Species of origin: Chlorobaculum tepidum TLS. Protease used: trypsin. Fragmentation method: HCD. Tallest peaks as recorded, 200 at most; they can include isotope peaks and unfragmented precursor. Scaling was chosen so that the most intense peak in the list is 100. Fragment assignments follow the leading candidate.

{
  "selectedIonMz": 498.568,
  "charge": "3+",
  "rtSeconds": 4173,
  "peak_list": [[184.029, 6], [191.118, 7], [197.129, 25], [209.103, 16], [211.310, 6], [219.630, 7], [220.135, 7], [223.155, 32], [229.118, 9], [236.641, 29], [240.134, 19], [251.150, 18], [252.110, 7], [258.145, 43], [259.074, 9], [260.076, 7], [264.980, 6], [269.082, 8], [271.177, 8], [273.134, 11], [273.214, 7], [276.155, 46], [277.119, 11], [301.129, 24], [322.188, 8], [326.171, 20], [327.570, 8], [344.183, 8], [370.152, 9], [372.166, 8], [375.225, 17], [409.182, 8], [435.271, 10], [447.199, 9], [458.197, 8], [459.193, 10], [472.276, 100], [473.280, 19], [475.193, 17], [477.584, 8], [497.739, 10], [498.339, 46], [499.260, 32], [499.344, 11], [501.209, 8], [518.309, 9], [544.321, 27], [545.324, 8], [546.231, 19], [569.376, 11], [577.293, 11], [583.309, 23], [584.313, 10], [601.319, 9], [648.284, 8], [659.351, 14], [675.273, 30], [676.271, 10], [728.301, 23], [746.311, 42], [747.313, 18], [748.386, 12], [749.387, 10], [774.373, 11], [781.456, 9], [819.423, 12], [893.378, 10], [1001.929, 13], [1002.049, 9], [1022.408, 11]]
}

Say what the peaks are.
m/z 276.16: y2
m/z 375.23: y3
m/z 472.28: y4
m/z 236.64: y4²⁺
m/z 601.32: y5
m/z 748.39: y6
m/z 819.42: y7
m/z 475.19: b4
m/z 546.23: b5
m/z 675.27: b6
m/z 746.31: b7
m/z 893.38: b8
m/z 258.15: y2-H2O
m/z 583.31: y5-H2O
m/z 728.30: b7-H2O
m/z 447.20: a4
m/z 197.13: int. PV
m/z 209.10: int. HA
m/z 229.12: int. VE
m/z 273.13: int. YH-CO
m/z 277.12: int. FE
m/z 301.13: int. YH
m/z 326.17: int. EPV
m/z 372.17: int. YHA
m/z 409.18: int. HAEA
m/z 501.21: int. YHAE
m/z 473.28: y4 iso1
m/z 584.31: y5-H2O iso1
m/z 676.27: b6 iso1
m/z 747.31: b7 iso1
m/z 749.39: y6 iso1

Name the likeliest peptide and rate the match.
1. SSYHAEAFEPVEK (99%)

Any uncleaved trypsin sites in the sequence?
Missed cleavages: none.

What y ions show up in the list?
y2, y3, y4, y5, y6 and y7.

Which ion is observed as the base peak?
The peak at m/z 472.276 is y4: the last 4 residues (PVEK), charge 1+.

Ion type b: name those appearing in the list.
b4, b5, b6, b7 and b8.